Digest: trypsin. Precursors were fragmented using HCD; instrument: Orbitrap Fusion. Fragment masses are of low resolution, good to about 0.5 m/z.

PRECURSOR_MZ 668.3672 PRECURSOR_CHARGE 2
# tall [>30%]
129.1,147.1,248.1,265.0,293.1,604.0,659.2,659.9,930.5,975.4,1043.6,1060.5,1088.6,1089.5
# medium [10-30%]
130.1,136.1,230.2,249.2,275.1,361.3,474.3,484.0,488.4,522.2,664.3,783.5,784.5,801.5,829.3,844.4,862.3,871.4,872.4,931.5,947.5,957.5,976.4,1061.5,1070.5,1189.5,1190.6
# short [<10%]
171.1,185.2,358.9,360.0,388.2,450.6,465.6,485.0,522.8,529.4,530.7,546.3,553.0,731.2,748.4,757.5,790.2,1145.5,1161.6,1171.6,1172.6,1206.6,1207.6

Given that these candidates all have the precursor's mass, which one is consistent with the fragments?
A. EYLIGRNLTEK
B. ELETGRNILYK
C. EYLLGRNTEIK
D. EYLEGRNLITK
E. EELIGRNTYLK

Best fit: D

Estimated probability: 99%
Ions assigned: 129.1 -> y1-H2O; 136.1 -> imm Y; 147.1 -> y1; 230.2 -> y2-H2O; 248.1 -> y2; 265.0 -> a2; 275.1 -> b2-H2O; 293.1 -> b2; 361.3 -> y3; 388.2 -> b3-H2O; 465.6 -> y8²⁺; 474.3 -> y4; 488.4 -> b8²⁺; 522.8 -> y9²⁺; 604.0 -> y10²⁺; 659.2 -> precursor-H2O²⁺; 731.2 -> b6-NH3; 748.4 -> b6; 783.5 -> y7-H2O; 801.5 -> y7; 844.4 -> b7-H2O; 862.3 -> b7; 930.5 -> y8; 931.5 -> y8 isotope; 947.5 -> a8; 957.5 -> b8-H2O; 975.4 -> b8; 976.4 -> b8 isotope; 1043.6 -> y9; 1070.5 -> b9-H2O; 1088.6 -> b9; 1089.5 -> b9 isotope; 1161.6 -> a10; 1171.6 -> b10-H2O; 1172.6 -> b10-H2O isotope; 1189.5 -> b10; 1190.6 -> b10 isotope; 1206.6 -> y10